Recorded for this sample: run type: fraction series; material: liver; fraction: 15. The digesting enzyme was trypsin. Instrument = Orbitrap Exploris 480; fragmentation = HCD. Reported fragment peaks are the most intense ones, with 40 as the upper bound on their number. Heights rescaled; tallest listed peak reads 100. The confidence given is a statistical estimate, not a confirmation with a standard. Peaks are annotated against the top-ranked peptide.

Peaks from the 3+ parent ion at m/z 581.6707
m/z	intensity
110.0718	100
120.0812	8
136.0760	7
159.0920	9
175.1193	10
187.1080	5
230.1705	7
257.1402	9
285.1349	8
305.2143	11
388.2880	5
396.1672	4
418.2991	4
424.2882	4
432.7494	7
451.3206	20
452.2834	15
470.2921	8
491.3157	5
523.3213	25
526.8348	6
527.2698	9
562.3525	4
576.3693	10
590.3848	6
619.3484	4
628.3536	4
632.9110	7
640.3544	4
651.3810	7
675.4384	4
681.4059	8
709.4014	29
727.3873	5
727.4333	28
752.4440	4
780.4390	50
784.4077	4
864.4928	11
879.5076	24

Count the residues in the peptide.
The peptide is 9 residues long.

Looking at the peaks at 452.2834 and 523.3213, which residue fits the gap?
Spacing 71.0379 -> alanine (A), residue mass 71.0371.

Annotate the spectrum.
451.3206 y1, 727.4333 y3, 864.4928 y4, 432.7494 y4²⁺, 452.2834 b1, 523.3213 b2, 709.4014 b3, 780.4390 b4, 879.5076 b5, 562.3525 y2-H2O, 424.2882 a1, 681.4059 a3, 752.4440 a4, 257.1402 internal HF-CO, 285.1349 internal HF, 110.0718 immonium H, 120.0812 immonium F, 159.0920 immonium W, 305.2143 tag ion

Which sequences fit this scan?
(+304.21)-FAWAVHFEK(+304.21) (very high, 99%)

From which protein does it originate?
Large subunit GTPase 1 homolog (Lsg1, Q3UM18), residues 223 to 231.